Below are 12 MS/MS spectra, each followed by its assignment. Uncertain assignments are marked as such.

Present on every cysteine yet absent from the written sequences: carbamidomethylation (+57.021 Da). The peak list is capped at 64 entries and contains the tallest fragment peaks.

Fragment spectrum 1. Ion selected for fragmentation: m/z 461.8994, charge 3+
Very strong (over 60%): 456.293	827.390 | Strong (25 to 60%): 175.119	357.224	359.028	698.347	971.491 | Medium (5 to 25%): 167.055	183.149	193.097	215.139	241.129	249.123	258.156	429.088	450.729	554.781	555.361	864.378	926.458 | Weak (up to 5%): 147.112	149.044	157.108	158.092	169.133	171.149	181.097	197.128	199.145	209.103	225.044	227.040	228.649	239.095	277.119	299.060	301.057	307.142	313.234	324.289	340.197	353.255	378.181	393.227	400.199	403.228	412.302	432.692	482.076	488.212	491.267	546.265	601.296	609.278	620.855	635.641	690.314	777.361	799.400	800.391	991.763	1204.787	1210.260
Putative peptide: none found

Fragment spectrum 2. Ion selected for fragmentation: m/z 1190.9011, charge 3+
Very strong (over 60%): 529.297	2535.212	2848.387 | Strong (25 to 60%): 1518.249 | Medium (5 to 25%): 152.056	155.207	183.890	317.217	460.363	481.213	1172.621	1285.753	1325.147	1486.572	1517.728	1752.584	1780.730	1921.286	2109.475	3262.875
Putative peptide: SSFGSAWEALGDDATREETFQLSTVENIPDAVK
Conf.: 60%
Lower-ranked matches: none found
Peak assignments:
m/z 317.217: y3+
m/z 529.297: y5+
m/z 1172.621: y11+
m/z 1517.728: y27++
m/z 2535.212: y23+
m/z 2848.387: y26+

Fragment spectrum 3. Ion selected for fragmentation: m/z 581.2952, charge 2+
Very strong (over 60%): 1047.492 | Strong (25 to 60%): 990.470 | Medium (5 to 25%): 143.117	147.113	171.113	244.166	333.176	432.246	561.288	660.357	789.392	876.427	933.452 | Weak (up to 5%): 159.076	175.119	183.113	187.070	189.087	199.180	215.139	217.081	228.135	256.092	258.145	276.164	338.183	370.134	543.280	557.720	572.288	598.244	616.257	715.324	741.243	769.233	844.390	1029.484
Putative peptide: not identified

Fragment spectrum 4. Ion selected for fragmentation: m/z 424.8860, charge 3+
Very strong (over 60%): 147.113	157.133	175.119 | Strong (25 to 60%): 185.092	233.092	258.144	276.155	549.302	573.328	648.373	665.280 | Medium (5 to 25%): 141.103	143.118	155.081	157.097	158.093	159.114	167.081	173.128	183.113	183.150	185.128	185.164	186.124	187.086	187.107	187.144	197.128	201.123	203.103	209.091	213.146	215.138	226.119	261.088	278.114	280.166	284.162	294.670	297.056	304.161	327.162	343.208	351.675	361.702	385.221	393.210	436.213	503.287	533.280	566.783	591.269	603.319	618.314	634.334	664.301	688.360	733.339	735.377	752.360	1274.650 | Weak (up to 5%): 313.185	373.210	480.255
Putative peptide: NKPISDDNLEK
Conf.: 90%
Lower-ranked matches: none found
Peak assignments:
m/z 147.113: y1+
m/z 226.119: b2-NH3+
m/z 258.144: y2-H2O+
m/z 276.155: y2+
m/z 503.287: y4+
m/z 618.314: y5+
m/z 733.339: y6+
m/z 752.360: b7-H2O+

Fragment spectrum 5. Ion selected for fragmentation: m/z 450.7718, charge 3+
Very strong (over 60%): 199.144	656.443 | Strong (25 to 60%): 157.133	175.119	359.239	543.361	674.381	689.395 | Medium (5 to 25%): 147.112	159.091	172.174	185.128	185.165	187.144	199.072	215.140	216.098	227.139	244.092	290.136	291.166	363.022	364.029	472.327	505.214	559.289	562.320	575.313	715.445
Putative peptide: no reliable match

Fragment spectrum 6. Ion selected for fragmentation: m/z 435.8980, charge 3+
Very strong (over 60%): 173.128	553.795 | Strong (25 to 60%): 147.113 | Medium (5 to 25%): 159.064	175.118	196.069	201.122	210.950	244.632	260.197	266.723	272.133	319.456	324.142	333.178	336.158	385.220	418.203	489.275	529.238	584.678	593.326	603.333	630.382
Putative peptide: DREQFEQLLK
Conf.: 90%
Lower-ranked matches: none found
Peak assignments:
m/z 147.113: y1+
m/z 260.197: y2+
m/z 272.133: b2+
m/z 529.238: b4+
m/z 630.382: y5+

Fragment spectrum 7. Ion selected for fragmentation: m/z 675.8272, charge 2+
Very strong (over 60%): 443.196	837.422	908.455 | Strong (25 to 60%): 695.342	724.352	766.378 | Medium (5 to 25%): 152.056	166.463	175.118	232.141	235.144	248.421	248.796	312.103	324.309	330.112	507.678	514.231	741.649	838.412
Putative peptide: not identified

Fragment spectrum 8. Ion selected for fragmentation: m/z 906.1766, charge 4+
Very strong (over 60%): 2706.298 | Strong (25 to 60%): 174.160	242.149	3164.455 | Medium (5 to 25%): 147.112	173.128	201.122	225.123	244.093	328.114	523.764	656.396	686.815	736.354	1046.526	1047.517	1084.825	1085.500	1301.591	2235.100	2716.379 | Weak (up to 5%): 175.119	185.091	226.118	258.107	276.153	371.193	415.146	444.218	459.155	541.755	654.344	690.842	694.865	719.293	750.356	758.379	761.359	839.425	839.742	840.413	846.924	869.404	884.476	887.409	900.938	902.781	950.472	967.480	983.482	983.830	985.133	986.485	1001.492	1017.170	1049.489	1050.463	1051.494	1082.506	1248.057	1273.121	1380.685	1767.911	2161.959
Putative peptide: LQESPDDMPSGETPHTVSVYAHGSLVESVQPGDR
Conf.: 90%
Lower-ranked matches: none found
Peak assignments:
m/z 173.128: internal-TV-CO
m/z 175.119: y1+
m/z 185.091: internal-SP
m/z 201.122: internal-TV
m/z 225.123: b2-NH3+
m/z 226.118: internal-QP
m/z 242.149: b2+
m/z 258.107: internal-QE
m/z 328.114: internal-PDD
m/z 371.193: b3+
m/z 415.146: internal-SPDD
m/z 444.218: y4+
m/z 459.155: internal-PDDM
m/z 690.842: y13++
m/z 758.379: y7+
m/z 869.404: y8-H2O+
m/z 887.409: y8+
m/z 900.938: y17++
m/z 902.781: y26+++
m/z 950.472: y18++
m/z 986.485: y9+
m/z 1380.685: y13+
m/z 2235.100: y21+
m/z 2706.298: y26+
m/z 3164.455: y30+

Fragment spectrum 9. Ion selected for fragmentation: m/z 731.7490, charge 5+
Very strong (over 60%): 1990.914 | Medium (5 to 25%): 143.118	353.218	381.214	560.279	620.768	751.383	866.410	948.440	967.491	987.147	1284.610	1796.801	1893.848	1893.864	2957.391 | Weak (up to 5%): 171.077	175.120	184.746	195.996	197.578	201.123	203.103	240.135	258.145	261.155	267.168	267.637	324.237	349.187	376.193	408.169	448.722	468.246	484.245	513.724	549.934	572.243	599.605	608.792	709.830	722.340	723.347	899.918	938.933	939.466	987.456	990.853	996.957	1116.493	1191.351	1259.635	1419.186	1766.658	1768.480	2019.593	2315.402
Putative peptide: (-17.03)-QVGISTEPTVREESPAPPPGSHSDNHVDPSASHPR
Conf.: 90%
Lower-ranked matches: none found
Peak assignments:
m/z 175.120: y1+
m/z 201.123: internal-IS
m/z 240.135: a3+
m/z 258.145: internal-GIS
m/z 349.187: internal-PPPG
m/z 353.218: a4+
m/z 376.193: y7++
m/z 381.214: b4+
m/z 468.246: b5+
m/z 599.605: y17+++
m/z 608.792: y11++
m/z 709.830: y13++
m/z 751.383: y7+
m/z 866.410: y8+
m/z 938.933: y18-NH3++
m/z 948.440: y9-NH3+
m/z 987.456: y19-NH3++
m/z 1796.801: y17+
m/z 1893.864: y18+
m/z 1990.914: y19+
m/z 2957.391: y28+

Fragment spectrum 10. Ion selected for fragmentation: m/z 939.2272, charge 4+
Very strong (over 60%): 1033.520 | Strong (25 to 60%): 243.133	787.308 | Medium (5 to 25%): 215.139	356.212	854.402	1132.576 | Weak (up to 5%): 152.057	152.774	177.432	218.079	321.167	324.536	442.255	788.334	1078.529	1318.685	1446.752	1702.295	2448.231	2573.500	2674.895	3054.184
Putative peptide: LEIEPVQVSHDQDATLNFATVQSVVPGAHGLYYR
Conf.: 60%
Lower-ranked matches: none found
Peak assignments:
m/z 215.139: a2+
m/z 243.133: b2+
m/z 356.212: b3+
m/z 1033.520: y9+
m/z 1132.576: y10+
m/z 1318.685: y12+
m/z 1446.752: y13+

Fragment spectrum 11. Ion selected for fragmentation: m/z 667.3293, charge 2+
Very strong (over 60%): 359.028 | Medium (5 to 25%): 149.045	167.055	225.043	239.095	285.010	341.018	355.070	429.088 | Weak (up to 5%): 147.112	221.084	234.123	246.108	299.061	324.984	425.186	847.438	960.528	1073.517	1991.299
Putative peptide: not identified

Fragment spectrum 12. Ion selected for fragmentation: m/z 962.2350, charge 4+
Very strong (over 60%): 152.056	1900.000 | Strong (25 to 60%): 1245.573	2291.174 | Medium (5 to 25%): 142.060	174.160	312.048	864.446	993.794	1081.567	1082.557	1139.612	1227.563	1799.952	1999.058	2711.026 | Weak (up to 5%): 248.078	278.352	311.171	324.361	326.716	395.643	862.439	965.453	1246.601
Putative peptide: EIGRGTQGSSSANPNVEYVTASPNSPRPLPGPVAEGPR
Conf.: 60%
Lower-ranked matches: none found
Peak assignments:
m/z 311.171: internal-PNV
m/z 862.439: y9-NH3+
m/z 864.446: y17++
m/z 965.453: b19-NH3++
m/z 1081.567: y21++
m/z 1227.563: b13-H2O+
m/z 1245.573: b13+
m/z 1900.000: y19+
m/z 1999.058: y20+
m/z 2291.174: y22+

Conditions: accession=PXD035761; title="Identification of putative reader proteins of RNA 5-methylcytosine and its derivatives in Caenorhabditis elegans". Organism of origin: Caenorhabditis elegans. enzyme=trypsin. Instrument: Q Exactive. Peaks come from MaxQuant's processed lists, in which most multiply charged fragments are given as 1+.